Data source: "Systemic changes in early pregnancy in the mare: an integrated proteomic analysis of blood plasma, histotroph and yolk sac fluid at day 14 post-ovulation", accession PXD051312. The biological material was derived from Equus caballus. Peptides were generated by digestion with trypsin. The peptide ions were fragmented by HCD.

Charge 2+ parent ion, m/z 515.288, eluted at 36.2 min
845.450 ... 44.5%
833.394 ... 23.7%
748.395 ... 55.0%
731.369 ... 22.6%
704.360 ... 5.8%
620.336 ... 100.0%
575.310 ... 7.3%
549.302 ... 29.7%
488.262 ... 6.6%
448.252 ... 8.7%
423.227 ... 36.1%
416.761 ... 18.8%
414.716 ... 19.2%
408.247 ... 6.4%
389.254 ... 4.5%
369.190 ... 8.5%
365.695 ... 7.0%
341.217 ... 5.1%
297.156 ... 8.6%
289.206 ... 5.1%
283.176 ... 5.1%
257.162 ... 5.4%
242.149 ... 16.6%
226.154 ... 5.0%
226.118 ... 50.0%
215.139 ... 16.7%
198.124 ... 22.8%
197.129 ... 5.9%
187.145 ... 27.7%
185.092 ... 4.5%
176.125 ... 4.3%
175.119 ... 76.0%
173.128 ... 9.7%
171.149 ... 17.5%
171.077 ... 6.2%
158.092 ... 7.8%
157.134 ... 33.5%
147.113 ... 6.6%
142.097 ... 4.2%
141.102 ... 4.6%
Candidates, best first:
1. ALPQATSVSR	99%
Calculated monoisotopic mass: 1028.5615 Da | Share of listed intensity explained: 70% | Bond coverage: 6 of 9 | From protein: Cystinosin (CTNS, A0A9L0SHG1) | Residues: 383-392
Interpreted peaks:
175.119  y1
448.252  y4
549.302  y5
620.336  y6
748.395  y7
845.450  y8
423.227  y8²⁺
158.092  y1-NH3
731.369  y7-NH3
365.695  y7-H2O²⁺
414.716  y8-NH3²⁺
157.134  a2
198.124  internal-PQ-CO
226.118  internal-PQ
297.156  internal-PQA
176.125  y1 isotope